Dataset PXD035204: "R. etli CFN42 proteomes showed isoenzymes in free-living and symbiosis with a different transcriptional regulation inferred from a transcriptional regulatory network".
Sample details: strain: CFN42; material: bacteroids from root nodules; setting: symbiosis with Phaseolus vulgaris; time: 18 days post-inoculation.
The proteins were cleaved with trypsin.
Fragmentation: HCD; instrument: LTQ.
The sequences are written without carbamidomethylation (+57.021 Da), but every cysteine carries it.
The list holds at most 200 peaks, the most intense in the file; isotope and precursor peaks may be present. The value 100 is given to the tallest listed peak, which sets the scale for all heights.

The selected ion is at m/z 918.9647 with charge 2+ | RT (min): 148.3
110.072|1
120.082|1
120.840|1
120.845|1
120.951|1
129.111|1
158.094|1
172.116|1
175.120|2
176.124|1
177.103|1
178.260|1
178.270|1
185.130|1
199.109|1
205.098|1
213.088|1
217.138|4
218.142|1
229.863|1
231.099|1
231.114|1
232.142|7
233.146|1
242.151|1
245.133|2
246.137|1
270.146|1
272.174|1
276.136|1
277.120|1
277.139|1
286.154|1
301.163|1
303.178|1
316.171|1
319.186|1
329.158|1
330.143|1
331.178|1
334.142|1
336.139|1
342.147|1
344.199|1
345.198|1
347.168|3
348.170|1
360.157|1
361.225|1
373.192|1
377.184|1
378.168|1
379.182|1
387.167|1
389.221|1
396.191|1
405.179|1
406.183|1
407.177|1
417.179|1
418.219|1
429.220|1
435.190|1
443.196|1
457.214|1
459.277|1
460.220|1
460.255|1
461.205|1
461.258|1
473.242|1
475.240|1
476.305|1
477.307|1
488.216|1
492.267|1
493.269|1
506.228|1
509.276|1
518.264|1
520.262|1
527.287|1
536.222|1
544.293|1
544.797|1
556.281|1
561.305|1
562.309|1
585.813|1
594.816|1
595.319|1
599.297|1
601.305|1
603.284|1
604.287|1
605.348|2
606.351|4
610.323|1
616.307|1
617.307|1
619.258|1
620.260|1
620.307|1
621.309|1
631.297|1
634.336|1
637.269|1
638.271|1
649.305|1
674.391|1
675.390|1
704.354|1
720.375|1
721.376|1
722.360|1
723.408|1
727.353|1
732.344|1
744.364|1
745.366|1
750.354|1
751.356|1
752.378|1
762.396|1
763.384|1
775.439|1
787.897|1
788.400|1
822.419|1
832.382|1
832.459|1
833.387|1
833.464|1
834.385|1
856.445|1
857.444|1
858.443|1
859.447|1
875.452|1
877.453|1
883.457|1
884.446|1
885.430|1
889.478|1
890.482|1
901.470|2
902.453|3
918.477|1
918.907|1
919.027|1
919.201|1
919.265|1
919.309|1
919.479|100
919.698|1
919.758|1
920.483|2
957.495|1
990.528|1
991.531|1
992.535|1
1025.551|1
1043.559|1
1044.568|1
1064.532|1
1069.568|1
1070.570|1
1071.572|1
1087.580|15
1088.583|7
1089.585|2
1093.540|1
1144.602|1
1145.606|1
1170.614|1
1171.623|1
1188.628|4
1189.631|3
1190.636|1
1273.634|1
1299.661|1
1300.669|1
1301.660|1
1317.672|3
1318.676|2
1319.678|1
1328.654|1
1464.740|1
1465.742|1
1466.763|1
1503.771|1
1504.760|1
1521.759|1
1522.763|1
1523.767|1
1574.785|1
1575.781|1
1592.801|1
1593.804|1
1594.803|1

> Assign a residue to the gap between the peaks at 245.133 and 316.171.
The separation is 71.038, consistent with alanine (A) at residue mass 71.037.

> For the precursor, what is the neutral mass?
1835.915 Da, found by subtracting 1.00728 from the m/z and multiplying the difference by 2.

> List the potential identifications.
MIAGFETPTGGTLTIN(+0.98)GR
Probability: 99%

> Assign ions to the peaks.
y11 at 1087.580, y11+i at 1088.583, y2 at 232.142, y12 at 1188.628, a2 at 217.138, y3 at 347.168, y13 at 1317.672, y12+i at 1189.631, y13+i at 1318.676, b2 at 245.133, y1 at 175.120, y11+2i at 1089.585, y9 at 889.478, y15 at 1521.759, int(AGF) at 276.136, y16 at 1592.801, y16+i at 1593.804, F immonium at 120.082, y10 at 990.528, y15+i at 1522.763, y11-18 at 1069.568, y13-18 at 1299.661, y5 at 561.305, a5 at 492.267, b4 at 373.192, y14 at 1464.740, int(AGFE) at 405.179, y4 at 460.255, y11^2 at 544.293, b3 at 316.171, y14+i at 1465.742, y8 at 832.459, y12+2i at 1190.636, y11-18+i at 1070.570, y13-18+i at 1300.669, y9+i at 890.482, int(FE) at 277.120, y13+2i at 1319.678, int(GF) at 205.098, int(GFE) at 334.142, y10+i at 991.531, y6 at 674.391, int(GF-28) at 177.103, a2+i at 218.142, y2+i at 233.146, int(FET) at 378.168, y3+i at 348.170, y15+2i at 1523.767, int(ET-18) at 213.088, y12^2 at 594.816, b7-18 at 732.344, y12-18 at 1170.614, y16+2i at 1594.803, b7 at 750.354, y11^2+i at 544.797, int(IAG) at 242.151, y7 at 775.439, a6 at 621.309, int(GFET) at 435.190, y3-17 at 330.143, b5 at 520.262, b6 at 649.305, y16-18^2+i at 788.400, y3-18 at 329.158, y5+i at 562.309, y1+i at 176.124, y12-18+i at 1171.623, y16-18^2 at 787.897, y12^2+i at 595.319, int(IA) at 185.130, int(ET) at 231.099, y12-18^2 at 585.813, a4 at 345.198, int(TP) at 199.109, int(IAGF) at 389.221, a5+i at 493.269, y11-18+2i at 1071.572, y8+i at 833.464, a7 at 722.360, b2+i at 246.137, int(FET-18) at 360.157, y1-17 at 158.094, y16-18 at 1574.785, y6+i at 675.390, y16-18+i at 1575.781, int(AGF)+i at 277.139, y4+i at 461.258, int(AGFE)+i at 406.183, y15-18^2 at 752.378, b6-18 at 631.297, int(PTGGTL) at 527.287, y10+2i at 992.535, b7+i at 751.356